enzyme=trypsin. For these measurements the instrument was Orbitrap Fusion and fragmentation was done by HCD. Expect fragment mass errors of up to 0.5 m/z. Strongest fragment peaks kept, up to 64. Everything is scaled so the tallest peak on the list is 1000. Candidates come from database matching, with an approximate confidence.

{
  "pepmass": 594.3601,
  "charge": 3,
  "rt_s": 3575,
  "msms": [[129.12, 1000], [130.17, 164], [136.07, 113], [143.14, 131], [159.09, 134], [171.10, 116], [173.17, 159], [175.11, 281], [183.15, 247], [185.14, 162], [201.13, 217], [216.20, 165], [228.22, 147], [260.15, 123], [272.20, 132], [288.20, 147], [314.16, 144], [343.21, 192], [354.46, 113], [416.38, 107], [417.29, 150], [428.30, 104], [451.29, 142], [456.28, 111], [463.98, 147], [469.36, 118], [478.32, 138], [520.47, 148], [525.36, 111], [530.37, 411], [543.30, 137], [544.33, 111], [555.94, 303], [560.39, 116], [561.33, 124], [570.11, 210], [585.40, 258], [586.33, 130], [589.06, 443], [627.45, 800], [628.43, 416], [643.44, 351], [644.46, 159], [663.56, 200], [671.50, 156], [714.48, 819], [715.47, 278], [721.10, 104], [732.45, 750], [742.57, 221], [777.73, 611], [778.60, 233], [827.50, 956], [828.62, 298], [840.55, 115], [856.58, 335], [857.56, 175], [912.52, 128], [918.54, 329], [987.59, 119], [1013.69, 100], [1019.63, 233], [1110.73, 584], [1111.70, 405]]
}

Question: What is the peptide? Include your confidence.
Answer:
1) KVLDSKPSVLALNIQR 0.99

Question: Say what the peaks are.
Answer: b3 2+ 171.10, y1 175.11, b2 228.22, b5 2+ 272.20, y3 416.38, b8 2+ or a4 428.30, b4 456.28, y8 2+ 463.98, b5-H2O or b10-H2O 2+ 525.36, y4 530.37, b5 543.30, y10 2+ 555.94, b11 2+ 570.11, y5 643.44, y5 M+1 644.46, y12 2+ 663.56, b6 671.50, y6 714.48, y6 M+1 715.47, y13 2+ 721.10, y14 2+ 777.73, y7 827.50, y7 M+1 828.62, y9 1013.69, y10 1110.73, y10 M+1 1111.70

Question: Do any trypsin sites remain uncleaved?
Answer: Missed after K1; count 1.

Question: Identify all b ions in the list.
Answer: b2, b3, b4, b5, b6 and b11.

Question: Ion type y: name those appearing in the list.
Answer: y1, y3, y4, y5, y6, y7, y8, y9, y10, y12, y13 and y14.